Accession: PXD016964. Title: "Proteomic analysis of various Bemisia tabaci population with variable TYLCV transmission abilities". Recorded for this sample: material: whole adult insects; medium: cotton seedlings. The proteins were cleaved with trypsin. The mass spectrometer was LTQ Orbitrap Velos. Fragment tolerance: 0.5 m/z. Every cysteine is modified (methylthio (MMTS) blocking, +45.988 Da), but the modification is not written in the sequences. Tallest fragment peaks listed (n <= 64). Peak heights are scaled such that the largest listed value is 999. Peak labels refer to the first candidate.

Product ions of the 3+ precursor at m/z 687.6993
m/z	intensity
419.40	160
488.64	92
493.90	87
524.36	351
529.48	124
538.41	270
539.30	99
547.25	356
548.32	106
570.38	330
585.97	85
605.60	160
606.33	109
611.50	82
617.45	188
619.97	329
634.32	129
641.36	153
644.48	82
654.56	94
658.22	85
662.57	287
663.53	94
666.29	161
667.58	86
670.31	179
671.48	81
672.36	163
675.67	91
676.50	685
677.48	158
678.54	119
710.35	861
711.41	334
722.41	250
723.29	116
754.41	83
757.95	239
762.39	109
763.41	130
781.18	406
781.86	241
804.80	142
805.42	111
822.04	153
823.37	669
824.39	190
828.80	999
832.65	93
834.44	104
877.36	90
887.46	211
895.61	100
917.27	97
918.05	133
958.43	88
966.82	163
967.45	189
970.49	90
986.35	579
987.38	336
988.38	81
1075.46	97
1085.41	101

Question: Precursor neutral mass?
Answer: 2060.076 Da = 3 × (m/z − 1.00728).

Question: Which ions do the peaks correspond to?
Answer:
488.64  b8^2+
538.41  b9^2+
547.25  y4
548.32  y4 M+1
619.97  b10^2+
634.32  b5
676.50  b11^2+
710.35  y5
711.41  y5 M+1
757.95  b12^2+
762.39  b6
805.42  y6-H2O
822.04  b13^2+
823.37  y6
824.39  y6 M+1
877.36  b7
895.61  b14^2+
986.35  y7
987.38  y7 M+1
1075.46  b9
1085.41  y8

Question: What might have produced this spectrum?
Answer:
- KVNYEKDVVYLYQFPR [almost certain]

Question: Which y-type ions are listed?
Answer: y4, y5, y6, y7 and y8.

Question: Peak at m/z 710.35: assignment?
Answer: The annotation at m/z 710.35 is y5, which stands for the last 5 residues (YQFPR), charge 1+.

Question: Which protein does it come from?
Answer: Thioredoxin-like fold domain-containing protein (BEMITA_LOCUS5156, A0A9P0A7T7), residues 53 to 68.